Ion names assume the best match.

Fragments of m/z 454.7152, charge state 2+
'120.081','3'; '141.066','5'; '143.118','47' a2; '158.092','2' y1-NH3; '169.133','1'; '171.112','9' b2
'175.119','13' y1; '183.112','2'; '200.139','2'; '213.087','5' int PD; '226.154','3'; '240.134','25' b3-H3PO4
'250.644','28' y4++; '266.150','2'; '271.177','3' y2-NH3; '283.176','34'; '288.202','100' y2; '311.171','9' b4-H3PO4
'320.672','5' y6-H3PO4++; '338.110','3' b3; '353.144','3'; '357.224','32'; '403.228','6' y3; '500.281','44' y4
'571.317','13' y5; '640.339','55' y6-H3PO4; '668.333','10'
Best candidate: GLS(ph)APDLR, probability 0.99
Calculated monoisotopic mass: 907.4164 Da
Intensity explained: 79%
Backbone bonds with an ion: 6 of 7
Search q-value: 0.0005
Protein match: Junctional cadherin 5-associated protein (JCAD, Q9P266)
Protein positions: 1042-1049
Observed mass: 907.416 Da

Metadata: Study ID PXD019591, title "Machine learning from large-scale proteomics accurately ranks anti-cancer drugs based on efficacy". This one is from Homo sapiens. Recorded for this sample: material: cancer cell line. The digestion used trypsin. Mass spectrometer used: Q Exactive Plus.